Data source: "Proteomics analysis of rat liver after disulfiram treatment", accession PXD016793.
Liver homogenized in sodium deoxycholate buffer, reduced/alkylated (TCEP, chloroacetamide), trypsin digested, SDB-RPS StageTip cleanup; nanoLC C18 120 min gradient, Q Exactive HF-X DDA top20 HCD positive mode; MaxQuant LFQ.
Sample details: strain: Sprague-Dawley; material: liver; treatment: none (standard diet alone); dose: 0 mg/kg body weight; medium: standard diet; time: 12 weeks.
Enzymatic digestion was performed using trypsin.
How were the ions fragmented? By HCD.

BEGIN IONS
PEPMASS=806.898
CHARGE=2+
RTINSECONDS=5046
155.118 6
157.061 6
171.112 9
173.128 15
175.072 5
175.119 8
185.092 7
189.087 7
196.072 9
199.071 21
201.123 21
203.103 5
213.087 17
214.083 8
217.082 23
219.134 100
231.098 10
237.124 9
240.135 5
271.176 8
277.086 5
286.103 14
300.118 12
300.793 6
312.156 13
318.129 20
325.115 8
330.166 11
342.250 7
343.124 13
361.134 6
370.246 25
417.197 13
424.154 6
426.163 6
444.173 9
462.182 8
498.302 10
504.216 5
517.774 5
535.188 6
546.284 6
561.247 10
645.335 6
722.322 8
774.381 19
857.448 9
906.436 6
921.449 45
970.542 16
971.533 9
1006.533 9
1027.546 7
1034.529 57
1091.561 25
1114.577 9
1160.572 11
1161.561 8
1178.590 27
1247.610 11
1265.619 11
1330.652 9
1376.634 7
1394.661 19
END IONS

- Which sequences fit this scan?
  * KAAVQM(ox)EFLGSSETV (confidence 99%)

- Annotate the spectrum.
  157.061 = int. SS-H2O; 171.112 = int. AV; 175.072 = int. SS; 189.087 = int. SE-CO; 199.071 = int. SE-H2O; 201.123 = y2-H2O; 203.103 = int. ET-CO; 213.087 = int. ET-H2O; 217.082 = int. SE; 219.134 = y2; 231.098 = int. ET; 271.176 = b3; 277.086 = int. M(ox)E; 300.118 = int. SET-H2O; 318.129 = int. SET; 330.166 = y3-H2O; 342.250 = a4; 361.134 = int. GSSE; 370.246 = b4; 417.197 = y4-H2O; 424.154 = int. M(ox)EF; 498.302 = b5; 517.774 = b9^2; 546.284 = b10^2; 561.247 = y6-H2O; 645.335 = b6; 774.381 = b7; 857.448 = b8-CH4SO; 921.449 = b8; 970.542 = b9-CH4SO; 1006.533 = a9; 1034.529 = b9; 1091.561 = b10; 1160.572 = b11-H2O; 1161.561 = b11-NH3; 1178.590 = b11; 1247.610 = b12-H2O; 1265.619 = b12; 1376.634 = b13-H2O; 1394.661 = b13

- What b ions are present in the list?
  b3, b4, b5, b6, b7, b8, b9, b10, b11, b12 and b13.

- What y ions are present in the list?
  y2.

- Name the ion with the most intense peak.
  Assignment for m/z 219.134: y2, i.e. the last 2 residues (TV), charge 1+.